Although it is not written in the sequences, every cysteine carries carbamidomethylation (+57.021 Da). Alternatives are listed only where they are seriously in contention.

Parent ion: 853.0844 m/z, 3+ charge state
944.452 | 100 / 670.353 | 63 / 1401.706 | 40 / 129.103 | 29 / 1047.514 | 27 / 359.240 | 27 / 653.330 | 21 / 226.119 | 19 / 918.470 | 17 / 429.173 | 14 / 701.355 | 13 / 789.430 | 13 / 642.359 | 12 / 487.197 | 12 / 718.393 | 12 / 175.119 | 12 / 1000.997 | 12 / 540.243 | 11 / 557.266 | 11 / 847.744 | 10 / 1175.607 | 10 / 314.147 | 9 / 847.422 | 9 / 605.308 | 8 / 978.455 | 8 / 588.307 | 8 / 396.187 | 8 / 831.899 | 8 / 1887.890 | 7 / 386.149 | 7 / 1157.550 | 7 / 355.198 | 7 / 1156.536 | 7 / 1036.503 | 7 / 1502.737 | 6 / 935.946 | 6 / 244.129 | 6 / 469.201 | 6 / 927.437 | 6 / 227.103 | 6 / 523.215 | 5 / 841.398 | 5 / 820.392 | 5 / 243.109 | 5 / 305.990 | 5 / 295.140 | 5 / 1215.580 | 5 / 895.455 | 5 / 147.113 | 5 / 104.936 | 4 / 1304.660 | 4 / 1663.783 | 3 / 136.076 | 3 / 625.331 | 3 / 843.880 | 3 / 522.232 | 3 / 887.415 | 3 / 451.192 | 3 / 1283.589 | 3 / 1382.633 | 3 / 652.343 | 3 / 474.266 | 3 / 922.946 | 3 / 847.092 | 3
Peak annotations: 175.119: y(1), 226.119: b(2)-H2O, 227.103: b(2)-NH3, 243.109: int. NQ, 244.129: b(2), 314.147: int. NQA, 355.198: int. PEK, 359.240: y(3), 386.149: int. PQC, 429.173: int. DNQA, 469.201: b(4)-NH3, 474.266: y(4), 487.197: int. PQCT, 540.243: b(5)-NH3, 557.266: b(5), 588.307: y(10)++, 605.308: y(5), 642.359: a(6), 652.343: b(6)-H2O, 653.330: b(6)-NH3, 670.353: b(6), 701.355: y(12)++, 718.393: y(6), 789.430: y(7), 820.392: b(14)++, 831.899: y(14)++, 847.092: p-H2O+++, 887.415: y(15)-NH3++, 895.455: b(8), 918.470: y(8), 935.946: y(16)-NH3++, 944.452: y(16)++, 1000.997: y(17)++, 1036.503: y(18)++, 1047.514: y(9), 1156.536: b(10), 1157.550: y(20)++, 1175.607: y(10), 1304.660: y(11), 1382.633: b(12), 1401.706: y(12), 1502.737: y(13), 1887.890: y(16)
Likeliest peptide: KDNQAIPQCTPEKEEAIMDALR
Certainty: very strong, 99%
Alternatives: n/a
Modified residues: only the fixed ones
Chemical formula: C106H177N31O38S2
Monoisotopic mass: 2556.2312 Da
Precursor mass error: +0.1 ppm
Bond coverage: 17 of 21
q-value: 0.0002

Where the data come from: Sample species: Clostridioides difficile 630. Experimental condition: strain: 630; material: spores; extract: total spore proteins, urea 8 M. Cleaved with trypsin. Recorded with HCD fragmentation (instrument: Q Exactive HF).